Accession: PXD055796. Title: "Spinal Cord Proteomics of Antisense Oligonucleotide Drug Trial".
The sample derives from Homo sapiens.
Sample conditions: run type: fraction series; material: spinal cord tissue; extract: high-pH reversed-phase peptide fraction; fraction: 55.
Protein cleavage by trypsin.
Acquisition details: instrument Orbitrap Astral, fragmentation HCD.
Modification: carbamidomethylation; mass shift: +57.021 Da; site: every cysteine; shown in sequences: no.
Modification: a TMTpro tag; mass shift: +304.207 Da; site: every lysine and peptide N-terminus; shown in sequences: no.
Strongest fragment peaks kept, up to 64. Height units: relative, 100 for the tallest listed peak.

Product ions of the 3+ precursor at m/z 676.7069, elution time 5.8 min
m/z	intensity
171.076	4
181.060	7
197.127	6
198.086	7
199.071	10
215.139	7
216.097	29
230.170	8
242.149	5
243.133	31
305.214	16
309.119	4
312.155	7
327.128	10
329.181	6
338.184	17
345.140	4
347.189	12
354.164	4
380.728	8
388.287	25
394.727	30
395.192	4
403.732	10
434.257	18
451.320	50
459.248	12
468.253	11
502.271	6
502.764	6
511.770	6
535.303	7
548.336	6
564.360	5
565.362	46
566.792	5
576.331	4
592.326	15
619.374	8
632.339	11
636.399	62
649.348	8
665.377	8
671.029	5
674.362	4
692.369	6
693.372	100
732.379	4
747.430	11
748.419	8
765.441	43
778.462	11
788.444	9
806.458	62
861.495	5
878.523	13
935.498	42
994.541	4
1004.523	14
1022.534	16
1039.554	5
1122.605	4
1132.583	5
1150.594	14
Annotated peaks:
mz,ion
451.320,y(1) +K
565.362,y(2) +N
636.399,y(3) +A
765.441,y(4) +E
878.523,y(5) +L
434.257,b(1) +E
535.303,b(2) +T
592.326,b(3) +G
693.372,b(4) +T
806.458,b(5) +L
935.498,b(6) +E
1022.534,b(7) +S
1150.594,b(8) +Q
548.336,y(2)-NH3
619.374,y(3)-NH3
747.430,y(4)-H2O
748.419,y(4)-NH3
861.495,y(5)-NH3
788.444,b(5)-H2O
1004.523,b(7)-H2O
1132.583,b(8)-H2O
665.377,a(4)
778.462,a(5)
994.541,a(7)
671.029,p-NH3³⁺
197.127,internal TL-H2O
198.086,internal SQ-H2O
215.139,internal TL
216.097,internal SQ
242.149,internal QL
243.133,internal LE
327.128,internal ESQ-H2O
329.181,internal SQL
345.140,internal ESQ
305.214,whole tag
First choice: ETGTLESQLEANK (0.99)
PTMs: only the fixed ones; Precursor mass error: -2.1 ppm; Matched intensity: 74%; Backbone bonds with an ion: 12 of 12; Taxon: Homo sapiens; Neutral mass: 2027.099 Da; Order taken from the database: none